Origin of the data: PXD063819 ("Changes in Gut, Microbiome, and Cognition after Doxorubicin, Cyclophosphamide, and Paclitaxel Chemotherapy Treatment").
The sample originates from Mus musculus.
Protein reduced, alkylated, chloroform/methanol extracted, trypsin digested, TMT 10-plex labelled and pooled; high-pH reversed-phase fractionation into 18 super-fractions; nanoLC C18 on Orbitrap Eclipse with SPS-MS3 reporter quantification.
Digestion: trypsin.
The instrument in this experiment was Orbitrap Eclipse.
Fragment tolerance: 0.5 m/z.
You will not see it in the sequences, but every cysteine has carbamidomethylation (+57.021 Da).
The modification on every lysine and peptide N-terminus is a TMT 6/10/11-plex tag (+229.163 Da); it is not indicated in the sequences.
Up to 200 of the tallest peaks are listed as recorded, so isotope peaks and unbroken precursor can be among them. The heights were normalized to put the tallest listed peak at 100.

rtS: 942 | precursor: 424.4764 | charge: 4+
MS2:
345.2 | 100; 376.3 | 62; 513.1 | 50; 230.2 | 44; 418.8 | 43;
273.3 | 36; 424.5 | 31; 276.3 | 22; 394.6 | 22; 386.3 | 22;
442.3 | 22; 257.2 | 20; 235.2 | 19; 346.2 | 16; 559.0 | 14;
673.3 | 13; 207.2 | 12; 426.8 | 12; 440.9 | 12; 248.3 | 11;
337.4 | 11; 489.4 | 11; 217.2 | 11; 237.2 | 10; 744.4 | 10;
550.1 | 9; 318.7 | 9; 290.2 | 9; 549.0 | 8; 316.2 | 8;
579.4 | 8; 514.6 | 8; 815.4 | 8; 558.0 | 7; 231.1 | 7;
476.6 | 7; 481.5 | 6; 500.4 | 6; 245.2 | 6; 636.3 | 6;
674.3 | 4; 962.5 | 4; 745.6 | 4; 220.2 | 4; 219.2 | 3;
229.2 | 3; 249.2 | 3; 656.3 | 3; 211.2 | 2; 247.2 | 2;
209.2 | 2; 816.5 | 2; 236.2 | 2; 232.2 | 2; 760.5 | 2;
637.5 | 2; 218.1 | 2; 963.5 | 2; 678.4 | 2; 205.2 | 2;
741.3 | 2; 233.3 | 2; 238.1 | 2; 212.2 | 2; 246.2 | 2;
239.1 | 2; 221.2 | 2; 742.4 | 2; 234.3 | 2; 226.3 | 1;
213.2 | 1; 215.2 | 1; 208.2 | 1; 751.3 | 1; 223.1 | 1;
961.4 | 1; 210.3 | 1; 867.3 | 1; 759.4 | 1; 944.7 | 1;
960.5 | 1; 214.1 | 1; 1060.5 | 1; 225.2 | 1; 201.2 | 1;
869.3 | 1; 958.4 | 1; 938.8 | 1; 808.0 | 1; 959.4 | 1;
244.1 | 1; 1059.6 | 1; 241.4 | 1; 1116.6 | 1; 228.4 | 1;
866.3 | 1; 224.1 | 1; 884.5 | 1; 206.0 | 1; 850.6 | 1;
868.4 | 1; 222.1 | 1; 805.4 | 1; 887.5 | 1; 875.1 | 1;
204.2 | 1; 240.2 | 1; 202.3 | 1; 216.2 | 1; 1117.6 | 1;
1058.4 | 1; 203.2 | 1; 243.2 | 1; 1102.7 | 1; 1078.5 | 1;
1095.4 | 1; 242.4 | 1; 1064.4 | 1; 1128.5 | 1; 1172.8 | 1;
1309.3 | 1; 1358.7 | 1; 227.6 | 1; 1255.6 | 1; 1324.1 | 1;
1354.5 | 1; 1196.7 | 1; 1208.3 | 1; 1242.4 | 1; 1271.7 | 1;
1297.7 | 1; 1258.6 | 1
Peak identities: 376.3 y1 +K, 257.2 y2²⁺ +H, 673.3 y3 +C, 337.4 y3²⁺, 744.4 y4 +A, 815.4 y5 +A, 962.5 y6 +F, 559.0 y8²⁺ +GP, 418.8 y9³⁺ +H, 345.2 b1 +D, 442.3 b2 +P, 579.4 b3 +H, 290.2 b3²⁺, 636.3 b4 +G, 318.7 b4²⁺, 440.9 b6²⁺ +PF, 476.6 b7²⁺ +A, 656.3 y3-NH3, 637.5 b4 isotope, 674.3 y3 isotope, 745.6 y4 isotope, 816.5 y5 isotope, 963.5 y6 isotope
Candidates:
- DPHGPFAACHK [near certain]
Molecular formula: C70[13C]8H117N19[15N]2O19S | Theoretical neutral mass: 1693.8764 Da | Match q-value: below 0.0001 | Precursor neutral mass: 1693.876 Da | Order not shown by the fragments: none